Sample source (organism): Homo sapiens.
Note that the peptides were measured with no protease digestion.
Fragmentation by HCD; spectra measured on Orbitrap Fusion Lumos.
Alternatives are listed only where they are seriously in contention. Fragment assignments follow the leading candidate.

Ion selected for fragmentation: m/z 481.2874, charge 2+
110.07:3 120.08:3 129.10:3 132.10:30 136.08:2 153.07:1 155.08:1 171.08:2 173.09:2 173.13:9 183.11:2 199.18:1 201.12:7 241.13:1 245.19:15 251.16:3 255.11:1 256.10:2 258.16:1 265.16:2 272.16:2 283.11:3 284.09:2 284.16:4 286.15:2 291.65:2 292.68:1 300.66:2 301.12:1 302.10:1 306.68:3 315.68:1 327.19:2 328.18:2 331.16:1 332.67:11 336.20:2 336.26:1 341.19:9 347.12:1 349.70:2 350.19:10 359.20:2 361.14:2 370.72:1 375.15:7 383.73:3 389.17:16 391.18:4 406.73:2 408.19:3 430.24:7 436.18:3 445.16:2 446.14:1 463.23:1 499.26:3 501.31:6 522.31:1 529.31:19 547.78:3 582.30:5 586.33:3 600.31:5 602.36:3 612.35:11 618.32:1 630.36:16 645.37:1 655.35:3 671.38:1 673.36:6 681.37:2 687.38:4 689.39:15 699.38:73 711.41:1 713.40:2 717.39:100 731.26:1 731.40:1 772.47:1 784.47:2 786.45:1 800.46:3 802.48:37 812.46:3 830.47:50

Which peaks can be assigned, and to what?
{"132.10": "y1", "155.08": "internal TA-H2O", "173.09": "internal TA", "173.13": "internal VT-CO", "183.11": "internal VT-H2O", "201.12": "internal VT", "241.13": "b2-NH3", "245.19": "y2", "258.16": "b2", "265.16": "b5^2", "272.16": "internal TAV", "306.68": "b6-H2O^2", "315.68": "b6^2", "350.19": "b7-H2O^2", "359.20": "b3", "406.73": "b8-H2O^2", "430.24": "b4", "501.31": "a5", "529.31": "b5", "602.36": "a6", "612.35": "b6-H2O", "630.36": "b6", "689.39": "a7", "699.38": "b7-H2O", "717.39": "b7", "802.48": "a8", "812.46": "b8-H2O", "830.47": "b8"}

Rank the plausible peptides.
TRTAVTSLL, almost certain, 99%